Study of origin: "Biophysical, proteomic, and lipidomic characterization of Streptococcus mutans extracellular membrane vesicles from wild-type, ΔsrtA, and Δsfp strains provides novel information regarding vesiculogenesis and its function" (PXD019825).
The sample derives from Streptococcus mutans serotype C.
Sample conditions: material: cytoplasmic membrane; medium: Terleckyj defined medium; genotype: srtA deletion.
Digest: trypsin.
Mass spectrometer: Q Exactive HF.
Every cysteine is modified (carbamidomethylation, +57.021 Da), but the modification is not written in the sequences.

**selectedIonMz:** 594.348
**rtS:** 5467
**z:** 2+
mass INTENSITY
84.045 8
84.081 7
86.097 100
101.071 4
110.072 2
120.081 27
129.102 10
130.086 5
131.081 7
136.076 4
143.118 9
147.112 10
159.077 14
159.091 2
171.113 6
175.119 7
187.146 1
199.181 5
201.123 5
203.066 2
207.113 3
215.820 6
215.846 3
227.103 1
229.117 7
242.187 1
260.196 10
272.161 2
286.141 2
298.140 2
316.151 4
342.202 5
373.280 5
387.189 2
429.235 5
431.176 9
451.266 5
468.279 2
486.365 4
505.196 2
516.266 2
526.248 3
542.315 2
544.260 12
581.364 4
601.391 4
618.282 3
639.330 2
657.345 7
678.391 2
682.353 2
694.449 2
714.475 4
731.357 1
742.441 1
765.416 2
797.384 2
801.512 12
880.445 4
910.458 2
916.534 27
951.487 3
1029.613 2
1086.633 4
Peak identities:
86.097 imm(L/I)
916.534 y8
159.077 b2
801.512 y7
129.102 y1-H2O
147.112 y1
260.196 y2
143.118 internal-GI-CO
431.176 internal-DSLD
84.081 imm(K-NH3)
229.117 internal-ID
131.081 a2
171.113 internal-GI
130.086 y1-NH3
342.202 internal-LDL
373.280 y3
201.123 internal-SL
429.235 internal-IDSL
601.391 y5
486.365 y4
1086.633 y10
316.151 internal-IDS
714.475 y6
387.189 b4
1029.613 y9
298.140 internal-IDS-H2O
203.066 internal-DS
272.161 b3
286.141 internal-GID
242.187 y2-H2O
Match: TGIDSLDLIIK
Conf.: 99%
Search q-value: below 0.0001
From protein: TetR/AcrR family transcriptional regulator (IGS65_008345, A0AAX1K1R3)
Protein positions: 193-203
Precursor neutral mass: 1186.681 Da
Further peaks fit a co-eluting peptide: KPEILIFDDSFSALDYKTDR (4+), giving y1 175.119, b4 468.279, b5 581.364, y5 682.353, b6 694.449, y7 910.458